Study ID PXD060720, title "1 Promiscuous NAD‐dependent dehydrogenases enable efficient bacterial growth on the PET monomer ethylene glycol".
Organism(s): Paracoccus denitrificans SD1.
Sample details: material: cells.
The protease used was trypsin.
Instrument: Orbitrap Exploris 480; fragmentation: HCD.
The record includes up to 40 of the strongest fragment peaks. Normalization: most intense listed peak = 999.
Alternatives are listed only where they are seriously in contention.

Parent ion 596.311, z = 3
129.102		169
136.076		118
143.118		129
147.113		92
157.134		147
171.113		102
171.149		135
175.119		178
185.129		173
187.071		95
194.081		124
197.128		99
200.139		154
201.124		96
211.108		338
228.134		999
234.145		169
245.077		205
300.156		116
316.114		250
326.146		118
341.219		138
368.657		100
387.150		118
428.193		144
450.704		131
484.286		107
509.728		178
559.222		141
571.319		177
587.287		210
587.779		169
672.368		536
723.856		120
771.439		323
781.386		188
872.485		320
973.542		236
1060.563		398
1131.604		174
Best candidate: VQLADEASTTVTSHISK
How sure: firm, 99%
Bond coverage: 12 of 16
Source protein: DNA (cytosine-5-)-methyltransferase (Pden_2061, A1B3Q9)
Location: 429-445
Protein's organism: Paracoccus denitrificans
Neutral mass: 1785.911 Da
Fragment matches: y1-H2O (129.102); y1 (147.113); int. LA-CO (157.134); int. LA (185.129); int. AD (187.071); a2 (200.139); int. TV (201.124); b2-NH3 (211.108); b2 (228.134); y2 (234.145); int. DE (245.077); int. LAD (300.156); int. ADE (316.114); int. TSH (326.146); b3 (341.219); int. ADEA (387.150); y4 (484.286); y5 (571.319); y6 (672.368); y14²⁺ (723.856); y7 (771.439); y8 (872.485); y9 (973.542); y10 (1060.563); y11 (1131.604)